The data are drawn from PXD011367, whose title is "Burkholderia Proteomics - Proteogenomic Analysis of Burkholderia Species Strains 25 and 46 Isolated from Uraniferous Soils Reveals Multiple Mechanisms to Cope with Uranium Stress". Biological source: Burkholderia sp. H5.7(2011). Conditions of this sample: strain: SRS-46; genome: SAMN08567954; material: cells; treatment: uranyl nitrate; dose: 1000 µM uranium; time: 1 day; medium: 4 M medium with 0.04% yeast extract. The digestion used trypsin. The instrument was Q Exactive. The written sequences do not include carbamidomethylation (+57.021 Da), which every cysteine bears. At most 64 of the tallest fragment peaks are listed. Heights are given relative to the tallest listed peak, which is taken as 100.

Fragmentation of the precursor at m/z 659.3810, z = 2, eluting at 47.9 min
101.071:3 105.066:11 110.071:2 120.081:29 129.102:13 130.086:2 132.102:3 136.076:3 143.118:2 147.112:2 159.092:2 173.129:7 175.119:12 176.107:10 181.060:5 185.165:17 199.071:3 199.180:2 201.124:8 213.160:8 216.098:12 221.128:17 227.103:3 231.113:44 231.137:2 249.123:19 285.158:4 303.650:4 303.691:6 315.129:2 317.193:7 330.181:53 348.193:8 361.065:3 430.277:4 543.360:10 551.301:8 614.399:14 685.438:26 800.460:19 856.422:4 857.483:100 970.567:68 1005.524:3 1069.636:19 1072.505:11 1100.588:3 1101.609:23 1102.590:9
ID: FTVLGDAALIAAR
Confidence in the match: firm
Lower-ranked matches: nothing close
Chemical formula: C60H100N16O17; Calculated mass: 1316.7452 Da; Precursor error: +1.7 ppm; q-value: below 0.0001
What each peak is:
ion	m/z
y9	857.48
y10	970.57
b3-H2O	330.18
b2-H2O	231.11
imm F	120.08
y7	685.44
y11	1069.64
y8	800.46
b2	249.12
internal-VL-CO	185.17
a2	221.13
y6	614.40
y1	175.12
y5	543.36
internal-VL	213.16
b3	348.19
internal-TV	201.12
internal-TV-CO	173.13
y3	317.19
y4	430.28
internal-GDAA	315.13